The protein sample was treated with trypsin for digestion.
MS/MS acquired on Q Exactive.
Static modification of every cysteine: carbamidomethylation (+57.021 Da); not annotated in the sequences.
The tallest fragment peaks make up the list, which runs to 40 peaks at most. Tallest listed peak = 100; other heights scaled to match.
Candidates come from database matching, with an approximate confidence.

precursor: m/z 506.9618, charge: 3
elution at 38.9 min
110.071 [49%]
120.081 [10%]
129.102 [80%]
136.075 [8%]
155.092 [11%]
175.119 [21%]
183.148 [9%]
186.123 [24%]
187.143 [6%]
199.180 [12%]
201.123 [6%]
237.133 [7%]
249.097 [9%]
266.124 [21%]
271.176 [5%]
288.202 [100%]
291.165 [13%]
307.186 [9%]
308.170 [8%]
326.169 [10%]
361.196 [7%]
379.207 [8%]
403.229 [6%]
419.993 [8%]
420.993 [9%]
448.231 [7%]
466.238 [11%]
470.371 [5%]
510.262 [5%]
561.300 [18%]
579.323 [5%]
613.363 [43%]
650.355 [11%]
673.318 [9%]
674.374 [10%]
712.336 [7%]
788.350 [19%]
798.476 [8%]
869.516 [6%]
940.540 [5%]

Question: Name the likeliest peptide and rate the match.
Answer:
#1 HQISIAAGKPLDIR	near certain

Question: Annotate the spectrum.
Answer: y2 = 288.202, imm(H) = 110.071, y5 = 613.363, internal GK = 186.123, b2 = 266.124, y1 = 175.119, b6 = 650.355, b4 = 466.238, internal PLD = 326.169, b2-17 = 249.097, y5^2 = 307.186, y7 = 798.476, b3 = 379.207, b3-18 = 361.196, b4-18 = 448.231, y3 = 403.229, internal IS = 201.123, y8 = 869.516, b5 = 579.323, y2-17 = 271.176